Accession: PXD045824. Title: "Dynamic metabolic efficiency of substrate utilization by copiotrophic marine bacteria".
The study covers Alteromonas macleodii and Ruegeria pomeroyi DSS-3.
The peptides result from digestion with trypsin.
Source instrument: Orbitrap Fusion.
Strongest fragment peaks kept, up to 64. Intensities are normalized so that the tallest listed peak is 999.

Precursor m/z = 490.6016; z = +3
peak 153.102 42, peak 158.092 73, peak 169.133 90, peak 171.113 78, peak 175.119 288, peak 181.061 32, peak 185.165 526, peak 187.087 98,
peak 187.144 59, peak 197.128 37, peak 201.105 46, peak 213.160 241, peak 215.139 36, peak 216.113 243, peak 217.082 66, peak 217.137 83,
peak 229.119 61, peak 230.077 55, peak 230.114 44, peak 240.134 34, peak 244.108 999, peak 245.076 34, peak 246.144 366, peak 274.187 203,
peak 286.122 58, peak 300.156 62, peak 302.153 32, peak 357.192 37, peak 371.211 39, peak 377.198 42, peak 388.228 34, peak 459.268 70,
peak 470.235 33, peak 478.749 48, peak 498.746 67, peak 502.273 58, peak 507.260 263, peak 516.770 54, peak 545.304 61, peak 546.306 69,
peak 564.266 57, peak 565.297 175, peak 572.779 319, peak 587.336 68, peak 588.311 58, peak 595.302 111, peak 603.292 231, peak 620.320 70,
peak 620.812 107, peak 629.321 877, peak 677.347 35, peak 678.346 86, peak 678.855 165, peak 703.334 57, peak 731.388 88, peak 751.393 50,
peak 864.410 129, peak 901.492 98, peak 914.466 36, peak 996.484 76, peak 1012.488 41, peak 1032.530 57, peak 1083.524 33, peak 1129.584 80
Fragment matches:
629.32  y12++
185.17  a2
572.78  y11++
175.12  y1
507.26  y10++
213.16  b2
678.86  y13++
620.81  y12-NH3++
996.48  y10-NH3
158.09  y1-NH3
620.32  y12-H2O++
459.27  y5
498.75  y10-NH3++
217.08  int. DE-CO
286.12  int. MGP
588.31  y6
564.27  y11-NH3++
703.33  y7
478.75  y9++
388.23  y4
245.08  int. DE
470.24  y9-NH3++
302.15  int. LMG
Sequence: LVLMGPRDEAAAAR (secure)
Modifications: none
Elemental formula: C62H108N20O19S
Mass error: +0.6 ppm
Intensity explained: 45%
Source protein: 3-methylmercaptopropionyl-CoA ligase (dmdB, Q5LRT0)
Position in protein: 138-151
Order not fixed by the main ion series: P6-R7
Likely also present: ITQPMGIKPEAMR (3+, m/z 491.26): b2 215.14, y3 377.20, y5 603.29, y6 731.39, y8 901.49, y9 1032.53, y10 1129.58